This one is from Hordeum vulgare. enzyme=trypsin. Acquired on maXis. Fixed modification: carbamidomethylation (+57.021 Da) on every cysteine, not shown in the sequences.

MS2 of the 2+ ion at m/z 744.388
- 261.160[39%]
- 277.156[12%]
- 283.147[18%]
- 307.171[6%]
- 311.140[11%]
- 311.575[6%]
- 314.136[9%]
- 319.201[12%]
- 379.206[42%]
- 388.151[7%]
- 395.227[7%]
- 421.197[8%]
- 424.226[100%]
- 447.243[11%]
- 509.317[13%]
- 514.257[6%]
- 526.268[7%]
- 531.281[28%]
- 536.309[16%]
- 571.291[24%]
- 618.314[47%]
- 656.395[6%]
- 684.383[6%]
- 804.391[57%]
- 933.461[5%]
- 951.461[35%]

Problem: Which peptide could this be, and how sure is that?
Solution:
1. IFYIFWSPDTAK (almost certain, 99%)

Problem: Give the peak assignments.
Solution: 319.201: y3 | 531.281: y5 | 618.314: y6 | 804.391: y7 | 951.461: y8 | 261.160: b2 | 424.226: b3 | 684.383: b5 | 514.257: y5-17 | 933.461: y8-18 | 277.156: internal YI | 283.147: internal FY-28 | 311.140: internal FY | 314.136: internal PDT | 447.243: internal IFW | 571.291: internal FYIF

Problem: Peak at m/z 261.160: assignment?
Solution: m/z 261.160 is due to b2, that is, the first 2 residues (IF), charge 1+.